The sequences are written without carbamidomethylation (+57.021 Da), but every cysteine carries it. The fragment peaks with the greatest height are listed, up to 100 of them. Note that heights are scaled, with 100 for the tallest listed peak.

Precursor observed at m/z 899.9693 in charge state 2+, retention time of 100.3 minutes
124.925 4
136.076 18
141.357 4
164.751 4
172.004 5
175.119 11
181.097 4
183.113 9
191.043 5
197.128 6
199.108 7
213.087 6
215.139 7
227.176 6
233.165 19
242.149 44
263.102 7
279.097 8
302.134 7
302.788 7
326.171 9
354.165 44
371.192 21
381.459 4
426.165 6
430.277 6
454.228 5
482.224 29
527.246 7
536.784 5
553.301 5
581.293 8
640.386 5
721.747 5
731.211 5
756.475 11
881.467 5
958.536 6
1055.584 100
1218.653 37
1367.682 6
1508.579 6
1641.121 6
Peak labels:
- 175.119: y(1)
- 430.277: y(4)
- 756.475: y(7)
- 958.536: y(9)
- 1055.584: y(10)
- 1218.653: y(11)
- 354.165: b(3)
- 482.224: b(4)
- 581.293: b(5)
- 213.087: a(2)
- 326.171: a(3)
- 454.228: a(4)
- 553.301: a(5)
- 242.149: internal LQ
- 371.192: internal ELQ
- 527.246: internal PSDNL
- 136.076: immonium Y
Best hit: [Gln->pyro-Glu]-QELQVYPSDNLVLAAR (prob. 99%)
Molecular formula: C80H127N21O26
Theoretical neutral mass: 1797.9261 Da

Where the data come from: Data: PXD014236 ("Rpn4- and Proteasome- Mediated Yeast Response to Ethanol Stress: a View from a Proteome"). The material is from Saccharomyces cerevisiae. Peptides were generated by digestion with trypsin. Data acquired on Q Exactive HF.